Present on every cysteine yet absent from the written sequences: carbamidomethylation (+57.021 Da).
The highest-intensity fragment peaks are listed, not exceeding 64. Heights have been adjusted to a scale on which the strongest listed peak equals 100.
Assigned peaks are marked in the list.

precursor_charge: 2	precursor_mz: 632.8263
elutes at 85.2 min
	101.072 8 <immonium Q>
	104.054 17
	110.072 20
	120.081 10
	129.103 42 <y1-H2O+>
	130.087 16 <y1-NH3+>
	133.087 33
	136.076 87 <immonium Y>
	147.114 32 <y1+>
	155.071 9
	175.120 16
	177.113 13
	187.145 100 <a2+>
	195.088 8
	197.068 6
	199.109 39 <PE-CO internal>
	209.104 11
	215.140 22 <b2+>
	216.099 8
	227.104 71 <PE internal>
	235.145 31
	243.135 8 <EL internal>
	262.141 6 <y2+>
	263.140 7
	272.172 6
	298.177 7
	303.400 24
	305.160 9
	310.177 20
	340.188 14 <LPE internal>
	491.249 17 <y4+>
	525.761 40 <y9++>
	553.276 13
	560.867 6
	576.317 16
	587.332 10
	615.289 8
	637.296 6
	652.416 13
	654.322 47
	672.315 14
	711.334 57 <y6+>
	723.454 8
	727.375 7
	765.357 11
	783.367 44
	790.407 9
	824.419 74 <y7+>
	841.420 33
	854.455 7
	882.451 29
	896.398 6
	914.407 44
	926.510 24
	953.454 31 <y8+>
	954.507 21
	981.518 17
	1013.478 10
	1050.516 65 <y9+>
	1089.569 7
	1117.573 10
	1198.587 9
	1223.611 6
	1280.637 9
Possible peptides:
- TLPELGYTQDK: near certain
Theoretical neutral mass: 1263.6347 Da
Mass error: +2.7 ppm
Explained intensity: 51%
Backbone bonds with an ion: 7 of 10
From protein: Pyruvate carboxylase (Pcb, Q0E9E2)
Location: 358-368
Organism: Drosophila melanogaster
Precursor neutral mass: 1263.638 Da

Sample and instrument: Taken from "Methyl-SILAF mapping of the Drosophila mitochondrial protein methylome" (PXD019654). This one is from Drosophila melanogaster. The study maps mitochondrial protein methylation in Drosophila larvae using stable isotope labelling of amino acids in flies (methyl-SILAF) on holidic food. These runs appear to test whether folate species contribute methyl groups to proteins: larvae were fed heavy-labelled serine and total lysates were compared with a background run. Protease for the digest: trypsin. Fragmented using HCD.